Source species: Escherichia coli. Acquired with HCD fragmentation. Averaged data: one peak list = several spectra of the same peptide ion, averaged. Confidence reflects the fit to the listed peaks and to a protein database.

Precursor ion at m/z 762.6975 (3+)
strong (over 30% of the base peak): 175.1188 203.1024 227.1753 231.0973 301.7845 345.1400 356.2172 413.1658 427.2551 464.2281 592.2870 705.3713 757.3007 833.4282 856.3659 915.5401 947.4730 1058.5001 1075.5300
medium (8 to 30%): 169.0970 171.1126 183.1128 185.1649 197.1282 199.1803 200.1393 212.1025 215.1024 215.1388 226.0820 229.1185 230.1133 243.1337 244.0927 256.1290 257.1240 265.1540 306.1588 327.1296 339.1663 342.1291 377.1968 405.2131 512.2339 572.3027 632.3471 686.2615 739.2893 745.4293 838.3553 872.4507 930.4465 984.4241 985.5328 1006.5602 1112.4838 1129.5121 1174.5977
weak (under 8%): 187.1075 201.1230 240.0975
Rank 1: AGTDPDEAVQQVQNQLQSAMR, 0.99
Elemental formula: C92H152N30O36S
Calculated monoisotopic mass: 2285.0706 Da
Bonds covered: 16 of 20
Protein: Probable aminoglycoside efflux pump (acrD, P24177)
Protein's organism: Escherichia coli
Stretches of unproven order: A1-T3, P5-E7
Annotation: AV internal at 171.1126; y1 at 175.1188; b3-H2O at 212.1025; b3 at 230.1133; QQ internal at 257.1240; y2 at 306.1588; b4-H2O at 327.1296; PDE internal at 342.1291; b4 at 345.1400; y3 at 377.1968; PDEA internal at 413.1658; y4 at 464.2281; PDEAV internal at 512.2339; y5 at 592.2870; b7 at 686.2615; y6 at 705.3713; b8-H2O at 739.2893; b8 at 757.3007; y7 at 833.4282; b9-H2O at 838.3553; b9 at 856.3659; y8-NH3 at 930.4465; y8 at 947.4730; b10 at 984.4241; y9-NH3 at 1058.5001; y9 at 1075.5300; b11 at 1112.4838; y10 at 1174.5977